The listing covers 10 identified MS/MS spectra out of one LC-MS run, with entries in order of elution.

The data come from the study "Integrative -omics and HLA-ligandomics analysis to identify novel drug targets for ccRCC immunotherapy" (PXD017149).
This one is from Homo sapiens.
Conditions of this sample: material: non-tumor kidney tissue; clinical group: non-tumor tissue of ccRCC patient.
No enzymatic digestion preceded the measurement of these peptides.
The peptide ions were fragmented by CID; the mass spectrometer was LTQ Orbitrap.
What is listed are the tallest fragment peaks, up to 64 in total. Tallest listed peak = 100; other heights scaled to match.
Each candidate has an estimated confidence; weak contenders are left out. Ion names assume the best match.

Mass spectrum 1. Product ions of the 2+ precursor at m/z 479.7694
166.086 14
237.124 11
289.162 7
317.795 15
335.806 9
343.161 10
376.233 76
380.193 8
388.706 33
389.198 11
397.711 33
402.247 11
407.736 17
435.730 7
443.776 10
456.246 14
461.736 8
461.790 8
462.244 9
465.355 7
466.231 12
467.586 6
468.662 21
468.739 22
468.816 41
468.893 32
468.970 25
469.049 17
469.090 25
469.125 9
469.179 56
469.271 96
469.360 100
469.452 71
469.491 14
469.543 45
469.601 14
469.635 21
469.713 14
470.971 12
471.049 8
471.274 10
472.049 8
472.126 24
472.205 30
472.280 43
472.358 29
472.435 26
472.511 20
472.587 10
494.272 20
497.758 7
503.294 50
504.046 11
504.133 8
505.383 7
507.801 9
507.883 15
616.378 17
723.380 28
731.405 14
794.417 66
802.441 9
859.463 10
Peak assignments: 289.16: y2+, 343.16: b4+, 402.25: y3+, 456.25: b5+, 503.29: y4+, 616.38: y5+, 731.41: y6+, 802.44: y7+, 859.46: y8+
Putative peptide: VGADITINR (strong)
Theoretical neutral mass: 957.5243 Da
Organism: Homo sapiens
Order not fixed by the main ion series: N8-R9

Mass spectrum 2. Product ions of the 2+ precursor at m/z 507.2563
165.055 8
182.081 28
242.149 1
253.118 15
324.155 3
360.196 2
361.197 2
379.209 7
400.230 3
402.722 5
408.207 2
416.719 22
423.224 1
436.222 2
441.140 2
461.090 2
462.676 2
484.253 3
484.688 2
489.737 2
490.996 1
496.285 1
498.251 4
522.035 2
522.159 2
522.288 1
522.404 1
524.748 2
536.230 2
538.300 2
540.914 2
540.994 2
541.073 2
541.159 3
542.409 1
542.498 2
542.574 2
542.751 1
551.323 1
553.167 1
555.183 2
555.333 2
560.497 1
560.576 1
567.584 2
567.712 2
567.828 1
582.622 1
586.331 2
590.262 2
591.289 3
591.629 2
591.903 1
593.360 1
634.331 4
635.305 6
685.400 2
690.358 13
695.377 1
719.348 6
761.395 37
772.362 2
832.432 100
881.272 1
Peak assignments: 182.08: y1+, 242.15: b2+, 253.12: y2+, 324.16: y3+, 361.20: b3-H2O+, 379.21: b3+, 408.21: b8-NH3++, 416.72: b8++, 423.22: y4+, 498.25: precursor-H2O++, 591.29: b5+, 635.31: y6+, 690.36: b6+, 761.40: b7+, 772.36: y7+, 832.43: b8+
Putative peptide: LQHPDVAAY (very strong)
Theoretical neutral mass: 1012.4978 Da
Organism: Homo sapiens
Order not fixed by the main ion series: L1-Q2, P4-D5

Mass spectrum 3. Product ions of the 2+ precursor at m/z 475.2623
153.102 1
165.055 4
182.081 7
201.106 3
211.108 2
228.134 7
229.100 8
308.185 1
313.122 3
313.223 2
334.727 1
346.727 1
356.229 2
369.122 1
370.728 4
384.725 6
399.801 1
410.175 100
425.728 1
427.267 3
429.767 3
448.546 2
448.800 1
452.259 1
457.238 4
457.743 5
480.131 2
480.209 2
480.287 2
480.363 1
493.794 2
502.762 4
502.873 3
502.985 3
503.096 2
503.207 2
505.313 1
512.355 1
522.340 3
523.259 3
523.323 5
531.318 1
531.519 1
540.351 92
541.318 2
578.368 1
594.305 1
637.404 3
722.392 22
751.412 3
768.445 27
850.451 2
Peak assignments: 182.08: y1+, 201.11: int. PM-CO, 211.11: b2-NH3+, 228.13: b2+, 229.10: int. PM, 313.12: y2+, 313.22: int. KAI, 356.23: b3+, 384.73: b7++, 410.18: y3+, 425.73: y7++, 427.27: b4+, 512.36: a5+, 522.34: b5-H2O+, 523.26: y4+, 523.32: b5-NH3+, 540.35: b5+, 637.40: b6+, 722.39: y6+, 751.41: b7-NH3+, 768.45: b7+, 850.45: y7+
Putative peptide: VQKAIPMY (very strong)
Theoretical neutral mass: 948.5103 Da
Organism: Homo sapiens
Order not fixed by the main ion series: none

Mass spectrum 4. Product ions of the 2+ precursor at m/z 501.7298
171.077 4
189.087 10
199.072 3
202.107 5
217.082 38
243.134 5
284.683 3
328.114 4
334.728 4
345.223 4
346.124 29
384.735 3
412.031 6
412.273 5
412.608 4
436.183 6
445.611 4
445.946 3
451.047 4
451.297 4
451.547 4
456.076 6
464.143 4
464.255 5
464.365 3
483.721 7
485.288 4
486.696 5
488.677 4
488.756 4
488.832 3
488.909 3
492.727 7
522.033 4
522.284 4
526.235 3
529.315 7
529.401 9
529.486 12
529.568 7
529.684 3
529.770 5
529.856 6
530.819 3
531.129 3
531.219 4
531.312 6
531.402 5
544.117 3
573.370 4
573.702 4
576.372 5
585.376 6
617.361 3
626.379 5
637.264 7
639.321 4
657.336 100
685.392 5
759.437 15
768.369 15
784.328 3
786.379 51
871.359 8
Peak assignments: 189.09: a2+, 199.07: b2-H2O+, 217.08: b2+, 328.11: b3-H2O+, 346.12: b3+, 436.18: b8++, 492.73: precursor-H2O++, 637.26: b6+, 639.32: y6-H2O+, 657.34: y6+, 768.37: y7-H2O+, 784.33: b7+, 786.38: y7+, 871.36: b8+
Putative peptide: SEEPGHFSL (very strong)
Theoretical neutral mass: 1001.4454 Da
Organism: Homo sapiens
Order not fixed by the main ion series: S1-E2, P4-H6

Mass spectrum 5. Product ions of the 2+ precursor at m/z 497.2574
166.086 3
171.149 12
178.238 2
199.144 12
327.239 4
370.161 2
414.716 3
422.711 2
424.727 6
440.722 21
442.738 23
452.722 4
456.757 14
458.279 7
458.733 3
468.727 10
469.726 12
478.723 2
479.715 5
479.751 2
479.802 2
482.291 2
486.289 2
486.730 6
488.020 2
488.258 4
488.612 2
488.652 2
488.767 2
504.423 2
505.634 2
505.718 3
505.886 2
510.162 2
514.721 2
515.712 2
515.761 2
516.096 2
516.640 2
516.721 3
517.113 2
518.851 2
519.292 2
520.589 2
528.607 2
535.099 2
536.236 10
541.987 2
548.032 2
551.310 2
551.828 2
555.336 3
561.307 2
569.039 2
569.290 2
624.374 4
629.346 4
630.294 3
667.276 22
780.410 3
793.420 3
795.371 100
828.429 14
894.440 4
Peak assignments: 166.09: y1+, 171.15: a2+, 199.14: b2+, 327.24: b3+, 414.72: b8++, 458.28: b4+, 536.24: y5+, 555.34: b5+, 667.28: y6+, 795.37: y7+, 828.43: b8+, 894.44: y8+
Putative peptide: VVKMPSGEF (very strong)
Theoretical neutral mass: 992.5001 Da
Organism: Homo sapiens
Order not fixed by the main ion series: S6-E8

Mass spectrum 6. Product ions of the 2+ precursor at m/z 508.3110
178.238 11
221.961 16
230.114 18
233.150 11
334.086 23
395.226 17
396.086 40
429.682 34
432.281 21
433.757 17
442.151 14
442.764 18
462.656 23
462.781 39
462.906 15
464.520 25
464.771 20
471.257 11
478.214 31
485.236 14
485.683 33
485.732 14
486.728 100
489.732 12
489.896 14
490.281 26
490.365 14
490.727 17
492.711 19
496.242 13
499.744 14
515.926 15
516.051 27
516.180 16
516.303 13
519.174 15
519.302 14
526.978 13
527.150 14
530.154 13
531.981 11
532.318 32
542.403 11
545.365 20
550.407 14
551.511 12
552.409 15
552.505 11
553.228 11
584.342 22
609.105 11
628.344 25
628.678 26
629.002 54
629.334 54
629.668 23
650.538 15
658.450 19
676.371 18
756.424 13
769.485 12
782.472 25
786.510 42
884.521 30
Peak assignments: 230.11: b2+, 432.28: y4+, 433.76: b8-H2O++, 442.76: b8++, 471.26: b4+, 545.37: y5+, 584.34: b5+, 658.45: y6+, 769.49: y7-NH3+, 786.51: y7+, 884.52: b8+
Putative peptide: TQQLLKTAL (very strong)
Theoretical neutral mass: 1014.6073 Da
Organism: Homo sapiens
Order not fixed by the main ion series: T1-Q2, K6-A8

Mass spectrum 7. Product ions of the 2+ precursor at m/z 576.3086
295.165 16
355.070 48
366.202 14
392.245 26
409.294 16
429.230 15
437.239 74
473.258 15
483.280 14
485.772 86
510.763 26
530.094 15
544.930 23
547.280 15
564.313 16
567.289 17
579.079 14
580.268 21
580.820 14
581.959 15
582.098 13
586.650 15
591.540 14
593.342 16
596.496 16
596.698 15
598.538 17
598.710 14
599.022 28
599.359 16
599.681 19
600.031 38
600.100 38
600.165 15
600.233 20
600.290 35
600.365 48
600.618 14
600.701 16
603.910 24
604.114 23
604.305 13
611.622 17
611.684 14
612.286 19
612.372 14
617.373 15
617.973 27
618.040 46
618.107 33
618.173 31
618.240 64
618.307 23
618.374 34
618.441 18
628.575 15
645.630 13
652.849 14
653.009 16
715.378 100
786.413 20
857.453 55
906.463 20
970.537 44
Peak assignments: 295.17: y2+, 366.20: y3+, 437.24: y4+, 715.38: b6+, 786.41: b7+, 857.45: b8+, 970.54: b9+
Putative peptide: IQNPYVAALY (strong)
Theoretical neutral mass: 1150.6023 Da
Organism: Homo sapiens
Order not fixed by the main ion series: I1-V6

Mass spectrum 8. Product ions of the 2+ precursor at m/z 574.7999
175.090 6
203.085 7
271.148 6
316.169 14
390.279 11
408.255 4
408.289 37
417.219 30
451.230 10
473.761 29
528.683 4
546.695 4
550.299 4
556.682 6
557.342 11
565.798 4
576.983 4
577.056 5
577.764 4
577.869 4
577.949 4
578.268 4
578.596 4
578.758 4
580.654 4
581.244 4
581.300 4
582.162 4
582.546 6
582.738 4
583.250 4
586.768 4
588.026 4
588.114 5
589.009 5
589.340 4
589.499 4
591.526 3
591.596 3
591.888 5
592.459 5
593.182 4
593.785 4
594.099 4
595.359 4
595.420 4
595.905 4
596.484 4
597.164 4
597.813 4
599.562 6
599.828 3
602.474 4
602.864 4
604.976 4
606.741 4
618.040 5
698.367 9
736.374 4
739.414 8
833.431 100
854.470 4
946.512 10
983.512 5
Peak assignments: 175.09: a2+, 203.09: b2+, 316.17: b3+, 417.22: y6++, 451.23: y3+, 473.76: y7++, 550.30: y4+, 565.80: precursor-H2O++, 698.37: b6+, 736.37: y5+, 833.43: y6+, 854.47: b7+, 946.51: y7+, 983.51: b8+
Putative peptide: AMLPWVREF (very strong)
Theoretical neutral mass: 1147.5848 Da
Organism: Homo sapiens
Order not fixed by the main ion series: A1-M2

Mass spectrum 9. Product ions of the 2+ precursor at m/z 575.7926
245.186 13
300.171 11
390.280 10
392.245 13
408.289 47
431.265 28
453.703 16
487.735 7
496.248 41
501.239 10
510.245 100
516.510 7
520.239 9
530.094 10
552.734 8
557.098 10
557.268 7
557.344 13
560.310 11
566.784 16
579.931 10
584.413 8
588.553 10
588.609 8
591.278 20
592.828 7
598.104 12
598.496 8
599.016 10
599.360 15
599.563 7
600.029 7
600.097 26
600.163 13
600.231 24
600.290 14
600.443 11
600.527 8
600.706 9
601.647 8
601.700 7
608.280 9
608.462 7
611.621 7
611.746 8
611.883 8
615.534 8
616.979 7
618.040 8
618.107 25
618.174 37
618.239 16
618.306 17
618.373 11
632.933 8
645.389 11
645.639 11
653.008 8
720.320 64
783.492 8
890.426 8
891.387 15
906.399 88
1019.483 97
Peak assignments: 245.19: y2+, 300.17: int. WL, 431.27: y3+, 453.70: b7++, 501.24: b8-H2O++, 510.25: b8++, 520.24: b4+, 560.31: y4+, 566.78: precursor-H2O++, 591.28: b5+, 720.32: b6+, 906.40: b7+, 1019.48: b8+
Putative peptide: KEDFAEWLL (very strong)
Theoretical neutral mass: 1149.5706 Da
Organism: Homo sapiens
Order not fixed by the main ion series: K1-F4

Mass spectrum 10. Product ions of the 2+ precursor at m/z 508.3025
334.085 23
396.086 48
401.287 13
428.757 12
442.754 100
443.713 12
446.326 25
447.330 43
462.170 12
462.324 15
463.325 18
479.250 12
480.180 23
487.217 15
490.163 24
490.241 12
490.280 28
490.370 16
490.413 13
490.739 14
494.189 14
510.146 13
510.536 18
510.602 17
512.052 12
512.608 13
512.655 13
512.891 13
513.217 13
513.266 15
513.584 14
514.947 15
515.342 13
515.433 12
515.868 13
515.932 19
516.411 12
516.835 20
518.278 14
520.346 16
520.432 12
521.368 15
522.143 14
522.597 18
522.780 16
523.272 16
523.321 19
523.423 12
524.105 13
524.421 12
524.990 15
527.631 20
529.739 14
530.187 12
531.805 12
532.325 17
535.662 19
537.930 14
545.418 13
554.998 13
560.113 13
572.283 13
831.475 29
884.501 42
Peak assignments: 401.29: y3+, 442.75: b8++, 532.33: y4+, 831.48: y7+, 884.50: b8+
Putative peptide: ALADLMLRL (strong)
Theoretical neutral mass: 1014.5896 Da
Organism: Homo sapiens
Order not fixed by the main ion series: A1-L2, A3-L5, L7-R8